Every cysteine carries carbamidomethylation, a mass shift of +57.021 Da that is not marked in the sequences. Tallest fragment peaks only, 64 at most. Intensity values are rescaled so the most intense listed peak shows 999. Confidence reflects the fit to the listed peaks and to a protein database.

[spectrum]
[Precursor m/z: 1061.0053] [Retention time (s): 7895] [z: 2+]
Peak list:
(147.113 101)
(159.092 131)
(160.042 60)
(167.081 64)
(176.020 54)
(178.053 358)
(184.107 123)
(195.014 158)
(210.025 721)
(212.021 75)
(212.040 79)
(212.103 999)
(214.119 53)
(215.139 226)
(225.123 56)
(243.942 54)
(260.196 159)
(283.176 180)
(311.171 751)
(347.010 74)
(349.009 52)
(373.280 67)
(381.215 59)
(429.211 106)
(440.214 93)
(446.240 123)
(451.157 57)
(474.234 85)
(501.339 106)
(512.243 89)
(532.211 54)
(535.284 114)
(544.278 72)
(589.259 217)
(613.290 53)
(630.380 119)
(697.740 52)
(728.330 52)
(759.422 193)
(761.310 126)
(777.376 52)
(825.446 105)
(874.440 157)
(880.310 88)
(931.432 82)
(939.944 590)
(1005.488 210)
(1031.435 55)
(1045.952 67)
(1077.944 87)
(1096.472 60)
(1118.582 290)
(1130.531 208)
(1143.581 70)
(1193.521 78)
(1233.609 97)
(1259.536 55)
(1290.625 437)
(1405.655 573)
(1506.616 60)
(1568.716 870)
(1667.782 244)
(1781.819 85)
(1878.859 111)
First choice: EIPNVYDGDLMDEEQILK
Posterior probability: 0.99
PTMs: none
Mass error: -1.1 ppm
Matched intensity: 64%
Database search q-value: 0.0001
From protein: Hulk, isoform F (hlk, E1JGY6)
Location: 355-372
Order not fixed by the main ion series: E1-I2
Fragment ions: 147.113 -> y1, 184.107 -> int PN-CO, 212.103 -> int PN, 214.119 -> int NV, 215.139 -> a2, 225.123 -> b2-H2O, 260.196 -> y2, 311.171 -> int PNV, 373.280 -> y3, 474.234 -> int PNVY, 501.339 -> y4, 535.284 -> b5-H2O, 589.259 -> int PNVYD, 630.380 -> y5, 759.422 -> y6, 874.440 -> y7, 931.432 -> y16-NH3 2+, 939.944 -> y16 2+, 1005.488 -> y8, 1118.582 -> y9, 1233.609 -> y10, 1290.625 -> y11, 1405.655 -> y12, 1568.716 -> y13, 1667.782 -> y14, 1781.819 -> y15, 1878.859 -> y16

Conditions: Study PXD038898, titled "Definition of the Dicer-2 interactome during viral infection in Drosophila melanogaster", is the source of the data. The sample was taken from Drosophila melanogaster. Sample conditions: material: whole adult flies; extract: anti-GFP immunoprecipitate. Proteins were digested with trypsin. Instrument | Q Exactive.